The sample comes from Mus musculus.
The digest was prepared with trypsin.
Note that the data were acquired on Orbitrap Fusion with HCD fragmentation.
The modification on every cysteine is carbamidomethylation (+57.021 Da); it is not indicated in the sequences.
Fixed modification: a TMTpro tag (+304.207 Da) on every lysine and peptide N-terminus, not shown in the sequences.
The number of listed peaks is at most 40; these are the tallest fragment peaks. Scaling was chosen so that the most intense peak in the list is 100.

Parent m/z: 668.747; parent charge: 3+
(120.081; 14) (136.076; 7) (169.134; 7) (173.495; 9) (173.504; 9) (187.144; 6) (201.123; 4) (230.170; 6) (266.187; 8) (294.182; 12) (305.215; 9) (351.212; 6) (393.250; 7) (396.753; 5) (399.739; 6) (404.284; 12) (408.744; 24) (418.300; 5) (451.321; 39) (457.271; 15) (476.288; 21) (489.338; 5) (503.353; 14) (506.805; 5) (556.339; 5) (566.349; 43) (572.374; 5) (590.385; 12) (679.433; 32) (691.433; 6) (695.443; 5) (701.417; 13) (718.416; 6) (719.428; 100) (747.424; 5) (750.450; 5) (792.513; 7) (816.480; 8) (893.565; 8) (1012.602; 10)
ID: VVSEPPVVTLLDK 99%
Theoretical neutral mass: 2003.2164 Da
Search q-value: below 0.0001
From protein: Volume-regulated anion channel subunit LRRC8E (Lrrc8e, Q66JT1)
Taxon: Mus musculus
Measured neutral mass: 2003.219 Da
Order taken from the database: P6-V7
Peaks accounted for: 451.321 y1, 566.349 y2, 679.433 y3, 792.513 y4, 893.565 y5, 404.284 b1, 503.353 b2, 590.385 b3, 719.428 b4, 816.480 b5, 1012.602 b7, 572.374 b3-H2O, 701.417 b4-H2O, 691.433 a4, 201.123 internal-VT, 294.182 internal-PPV, 393.250 internal-PPVV, 305.215 tag ion